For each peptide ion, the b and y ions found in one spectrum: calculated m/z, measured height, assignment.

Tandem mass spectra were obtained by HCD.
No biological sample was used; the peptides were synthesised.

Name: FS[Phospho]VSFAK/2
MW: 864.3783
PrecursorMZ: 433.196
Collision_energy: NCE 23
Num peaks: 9
147.113 37 y1
218.150 25 y2
315.074 50 b2
365.218 20 y3
414.142 2 b3
452.250 90 y4
501.174 3 b4
551.319 100 y5
718.317 92 y6

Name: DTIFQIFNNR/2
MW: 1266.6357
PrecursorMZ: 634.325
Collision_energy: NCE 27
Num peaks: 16
175.119 4 y1
217.082 29 b2
289.162 8 y2
330.166 42 b3
396.212 4 y6^2
403.205 26 y3
469.746 17 y7^2
477.234 15 b4
526.288 5 y8^2
550.273 91 y4
605.293 10 b5
663.357 84 y5
718.377 7 b6
791.416 82 y6
938.484 100 y7
1051.568 9 y8

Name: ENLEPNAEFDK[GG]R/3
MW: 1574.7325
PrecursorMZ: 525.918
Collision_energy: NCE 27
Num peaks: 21
175.119 3 y1
209.132 2 y2^2
244.093 8 b2
340.180 4 y4^2
357.177 4 b3
417.257 17 y2
440.220 2 y6^2
486.219 5 b4
497.241 2 y7^2
532.284 12 y3
545.767 100 y8^2
610.289 4 y9^2
666.831 2 y10^2
679.352 32 y4
697.315 3 b6
768.352 3 b7
808.395 15 y5
879.432 14 y6
897.395 1 b8
993.475 6 y7
1090.528 5 y8